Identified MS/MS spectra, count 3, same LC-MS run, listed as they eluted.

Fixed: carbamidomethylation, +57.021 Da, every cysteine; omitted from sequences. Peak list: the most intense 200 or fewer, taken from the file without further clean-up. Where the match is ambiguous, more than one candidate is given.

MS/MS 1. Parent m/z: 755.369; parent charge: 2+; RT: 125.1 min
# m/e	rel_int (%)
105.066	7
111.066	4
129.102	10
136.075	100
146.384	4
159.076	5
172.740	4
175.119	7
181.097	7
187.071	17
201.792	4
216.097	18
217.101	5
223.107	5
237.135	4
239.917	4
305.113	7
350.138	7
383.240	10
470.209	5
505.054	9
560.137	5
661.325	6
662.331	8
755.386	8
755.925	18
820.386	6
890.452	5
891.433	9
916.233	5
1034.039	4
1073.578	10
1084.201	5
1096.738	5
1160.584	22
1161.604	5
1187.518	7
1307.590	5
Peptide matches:
#1 DAYSGGSVNLYHVK, 90%
Annotation: y3 383.24 | y10 1073.58 | y11 1160.58 | y12^2 662.33 | b2 187.07 | b3 350.14 | y1-18 129.10 | a2 159.08 | int HV 237.14 | Y immonium 136.08

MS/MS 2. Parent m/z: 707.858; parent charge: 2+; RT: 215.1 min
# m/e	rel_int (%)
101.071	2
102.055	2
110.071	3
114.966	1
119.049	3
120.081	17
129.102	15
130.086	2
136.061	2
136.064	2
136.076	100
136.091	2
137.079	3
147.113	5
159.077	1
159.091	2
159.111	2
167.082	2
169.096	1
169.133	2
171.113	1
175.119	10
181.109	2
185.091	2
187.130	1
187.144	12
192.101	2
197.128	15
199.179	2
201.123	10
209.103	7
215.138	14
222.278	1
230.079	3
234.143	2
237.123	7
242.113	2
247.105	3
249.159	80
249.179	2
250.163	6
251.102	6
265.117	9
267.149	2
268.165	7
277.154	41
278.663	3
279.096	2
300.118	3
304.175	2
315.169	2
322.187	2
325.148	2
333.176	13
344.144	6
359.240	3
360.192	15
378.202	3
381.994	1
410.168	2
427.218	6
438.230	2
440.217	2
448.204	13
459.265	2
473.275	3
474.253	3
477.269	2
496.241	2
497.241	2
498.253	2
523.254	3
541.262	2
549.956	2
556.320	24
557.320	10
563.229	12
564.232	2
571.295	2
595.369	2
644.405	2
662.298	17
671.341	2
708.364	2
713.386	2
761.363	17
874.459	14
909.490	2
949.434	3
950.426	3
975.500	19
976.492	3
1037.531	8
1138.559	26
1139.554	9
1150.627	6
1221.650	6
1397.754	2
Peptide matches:
#1 YLYTLVVDDGEK, 99%
Annotation: y1 147.11 | y3 333.18 | y4 448.20 | y5 563.23 | y6 662.30 | y7 761.36 | y8 874.46 | y9 975.50 | y10 1138.56 | b2 277.15 | b3 440.22 | b4 541.26 | y1-18 129.10 | y1-17 130.09 | y3-18 315.17 | b4-18 523.25 | a2 249.16 | int YT-28 237.12 | int YT-18 247.11 | int YT 265.12 | int LYT-18 360.19 | int LYT 378.20 | int YTLV 477.27 | E immonium 102.06 | Y immonium 136.08 | Y immonium M+1 137.08 | a2 M+1 250.16 | y5 M+1 564.23 | y10 M+1 1139.55
Probably co-isolated: ITASTPSELAIQENAHVLAR, charge 3, m/z 707.72; its peaks: y1 175.12 | b2 215.14 | y3 359.24 | b5 474.25 | y5 595.37 | y8 909.49 | y10 1150.63

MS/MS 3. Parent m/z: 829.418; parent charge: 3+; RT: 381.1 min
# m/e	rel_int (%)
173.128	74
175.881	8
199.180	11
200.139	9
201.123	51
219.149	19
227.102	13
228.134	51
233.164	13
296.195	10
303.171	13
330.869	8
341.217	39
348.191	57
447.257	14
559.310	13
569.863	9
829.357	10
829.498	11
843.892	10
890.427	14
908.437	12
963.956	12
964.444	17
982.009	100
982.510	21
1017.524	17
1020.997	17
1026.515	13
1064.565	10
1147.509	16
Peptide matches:
#1 SLFVLAIESHELGAETDDGNQIK, 90%
Annotation: y5 559.31 | y8 890.43 | y11 1147.51 | y18^2 963.96 | b2 201.12 | b3 348.19 | b4 447.26 | a2 173.13

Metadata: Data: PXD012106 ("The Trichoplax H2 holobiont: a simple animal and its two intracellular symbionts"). Sample organism: Trichoplax sp. H2. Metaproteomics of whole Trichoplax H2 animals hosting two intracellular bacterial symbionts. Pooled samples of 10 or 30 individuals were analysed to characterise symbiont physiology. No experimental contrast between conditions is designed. Conditions of this sample: material: whole animals. Peptides were generated by digestion with trypsin. MS/MS on Q Exactive, fragmentation by HCD.